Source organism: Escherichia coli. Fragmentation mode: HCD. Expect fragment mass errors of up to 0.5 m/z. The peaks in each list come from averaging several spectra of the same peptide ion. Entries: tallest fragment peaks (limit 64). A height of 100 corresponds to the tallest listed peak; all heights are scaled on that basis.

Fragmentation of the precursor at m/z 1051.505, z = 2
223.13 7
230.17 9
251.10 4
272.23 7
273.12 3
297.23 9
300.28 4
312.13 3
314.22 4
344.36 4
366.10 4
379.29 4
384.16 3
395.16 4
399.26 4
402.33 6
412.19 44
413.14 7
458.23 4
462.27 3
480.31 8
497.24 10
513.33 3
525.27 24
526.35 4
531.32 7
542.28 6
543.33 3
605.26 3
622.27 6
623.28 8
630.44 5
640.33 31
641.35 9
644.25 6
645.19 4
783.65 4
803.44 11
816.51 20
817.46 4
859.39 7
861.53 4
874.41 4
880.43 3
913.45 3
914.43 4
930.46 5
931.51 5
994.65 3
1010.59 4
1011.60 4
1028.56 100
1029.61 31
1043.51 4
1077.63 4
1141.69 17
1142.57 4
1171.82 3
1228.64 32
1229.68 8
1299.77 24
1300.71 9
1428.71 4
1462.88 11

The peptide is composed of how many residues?
Residue count: 19.

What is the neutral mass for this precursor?
2100.995 Da, from (m/z − 1.00728) × 2.

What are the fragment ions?
297.23: b3
395.16: b4-NH3
402.33: y3
412.19: b4
413.14: b4 M+1
497.24: a5
513.33: y4-H2O
525.27: b5
526.35: b5 M+1
531.32: y4
622.27: b6-H2O
623.28: b6-NH3
630.44: y5
640.33: b6
641.35: b6 M+1
803.44: b7
816.51: y7
817.46: y7 M+1
874.41: b8
913.45: y8-H2O
914.43: y8-NH3
931.51: y8
1010.59: y9-H2O
1011.60: y9-NH3
1028.56: y9
1029.61: y9 M+1
1141.69: y10
1142.57: y10 M+1
1228.64: y11
1229.68: y11 M+1
1299.77: y12
1300.71: y12 M+1
1462.88: y13

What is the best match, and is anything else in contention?
1. Q(pyro)ANDLDYASLPDSVVEQVR 99%

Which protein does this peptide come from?
Phosphate-binding protein PstS (pstS, P0AG82), residues 312 to 330.

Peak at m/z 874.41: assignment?
The signal at m/z 874.41 is annotated b8: the first 8 residues (QANDLDYA), charge 1+.